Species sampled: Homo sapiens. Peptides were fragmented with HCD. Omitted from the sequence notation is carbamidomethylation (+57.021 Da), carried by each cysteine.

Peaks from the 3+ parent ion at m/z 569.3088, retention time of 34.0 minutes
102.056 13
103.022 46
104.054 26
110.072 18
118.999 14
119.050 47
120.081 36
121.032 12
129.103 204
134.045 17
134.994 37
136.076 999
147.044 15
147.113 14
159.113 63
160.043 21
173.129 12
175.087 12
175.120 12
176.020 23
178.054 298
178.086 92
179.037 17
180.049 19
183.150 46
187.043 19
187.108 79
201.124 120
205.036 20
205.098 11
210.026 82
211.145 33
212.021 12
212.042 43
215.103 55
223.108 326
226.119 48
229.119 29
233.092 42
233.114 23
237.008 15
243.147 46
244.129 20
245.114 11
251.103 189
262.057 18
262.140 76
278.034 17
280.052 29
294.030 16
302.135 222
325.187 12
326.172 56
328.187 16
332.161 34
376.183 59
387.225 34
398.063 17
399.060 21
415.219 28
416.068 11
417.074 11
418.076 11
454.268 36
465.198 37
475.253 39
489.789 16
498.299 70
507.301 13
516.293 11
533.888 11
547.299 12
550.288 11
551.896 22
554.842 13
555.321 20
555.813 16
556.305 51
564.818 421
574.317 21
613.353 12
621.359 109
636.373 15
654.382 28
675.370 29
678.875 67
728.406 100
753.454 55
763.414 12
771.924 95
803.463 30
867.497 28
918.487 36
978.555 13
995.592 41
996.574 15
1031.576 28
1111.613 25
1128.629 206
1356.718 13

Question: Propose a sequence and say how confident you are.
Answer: YSVDIPLDKTVVNKD
P(correct): 0.99
Other possibilities: none

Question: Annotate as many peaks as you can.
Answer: 134.045 y1, 262.140 y2, 376.183 y3, 475.253 y4, 574.317 y5, 675.370 y6, 803.463 y7, 918.487 y8, 1031.576 y9, 516.293 y9²⁺, 1128.629 y10, 564.818 y10²⁺, 621.359 y11²⁺, 678.875 y12²⁺, 728.406 y13²⁺, 771.924 y14²⁺, 251.103 b2, 465.198 b4, 244.129 y2-H2O, 245.114 y2-NH3, 556.305 y5-H2O, 555.813 y10-H2O²⁺, 763.414 y14-NH3²⁺, 233.092 b2-H2O, 332.161 b3-H2O, 223.108 a2, 159.113 int. SV-CO, 173.129 int. TV-CO, 183.150 int. IP-CO, 187.108 int. SV, 201.124 int. TV, 211.145 int. IP, 215.103 int. VD, 229.119 int. DI, 243.147 int. NK, 302.135 int. SVD, 326.172 int. DIP, 328.187 int. VDI, 415.219 int. SVDI, 454.268 int. PLDK, 654.382 int. PLDKTV, 136.076 imm. Y

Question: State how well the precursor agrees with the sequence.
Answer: The m/z should be 569.3051 in theory, so the error is +6.5 ppm.

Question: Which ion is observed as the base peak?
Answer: m/z 136.076 = imm. Y; the immonium ion of tyrosine.